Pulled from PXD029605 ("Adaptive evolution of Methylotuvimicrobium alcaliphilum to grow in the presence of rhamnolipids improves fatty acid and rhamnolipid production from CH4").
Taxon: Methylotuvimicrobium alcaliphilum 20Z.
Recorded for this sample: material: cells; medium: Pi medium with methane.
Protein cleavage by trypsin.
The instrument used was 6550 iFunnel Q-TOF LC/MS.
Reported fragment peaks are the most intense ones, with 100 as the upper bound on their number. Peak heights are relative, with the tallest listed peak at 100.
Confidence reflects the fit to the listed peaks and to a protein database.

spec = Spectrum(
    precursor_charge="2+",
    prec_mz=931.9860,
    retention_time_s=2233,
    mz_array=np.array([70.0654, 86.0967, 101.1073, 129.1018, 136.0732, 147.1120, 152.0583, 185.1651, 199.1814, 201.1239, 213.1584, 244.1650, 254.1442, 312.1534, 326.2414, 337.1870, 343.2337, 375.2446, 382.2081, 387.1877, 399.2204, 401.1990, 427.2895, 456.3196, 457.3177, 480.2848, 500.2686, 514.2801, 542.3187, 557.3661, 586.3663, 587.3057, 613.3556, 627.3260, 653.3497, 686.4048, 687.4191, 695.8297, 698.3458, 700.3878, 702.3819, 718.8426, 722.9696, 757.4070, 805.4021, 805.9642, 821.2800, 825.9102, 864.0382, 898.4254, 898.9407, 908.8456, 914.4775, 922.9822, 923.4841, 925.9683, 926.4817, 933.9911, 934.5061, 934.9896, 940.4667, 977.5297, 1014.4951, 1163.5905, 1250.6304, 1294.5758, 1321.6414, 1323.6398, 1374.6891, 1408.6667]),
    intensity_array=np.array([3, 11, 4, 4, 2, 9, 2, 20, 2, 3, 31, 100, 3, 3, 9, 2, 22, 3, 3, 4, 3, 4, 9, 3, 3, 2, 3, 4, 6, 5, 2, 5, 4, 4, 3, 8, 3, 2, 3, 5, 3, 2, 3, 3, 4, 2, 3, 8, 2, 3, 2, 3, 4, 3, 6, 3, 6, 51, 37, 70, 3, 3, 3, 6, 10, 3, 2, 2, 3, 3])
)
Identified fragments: 147.1120 y1+, 244.1650 y2+, 343.2337 y3+, 456.3196 y4+, 557.3661 y5+, 686.4048 y6+, 977.5297 y8+, 1163.5905 y10+, 1250.6304 y11+, 1321.6414 y12+, 718.8426 y13++, 825.9102 y15++, 213.1584 b2+, 326.2414 b3+, 427.2895 b4+, 542.3187 b5+, 613.3556 b6+, 700.3878 b7+, 757.4070 b8+, 1014.4951 b10+, 129.1018 y1-H2O+, 185.1651 a2+, 922.9822 precursor-H2O++, 923.4841 precursor-NH3++, 401.1990 int ITDA, 70.0654 imm(P), 86.0967 imm(L/I), 101.1073 imm(K), 136.0732 imm(Y)
Possible identities:
- VIITDASGEQYETLVPK (secure)
Modifications: none
Matched intensity: 53%
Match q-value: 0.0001
Protein's organism: Methylotuvimicrobium alcaliphilum
Residues whose order the peaks leave open: V1-I2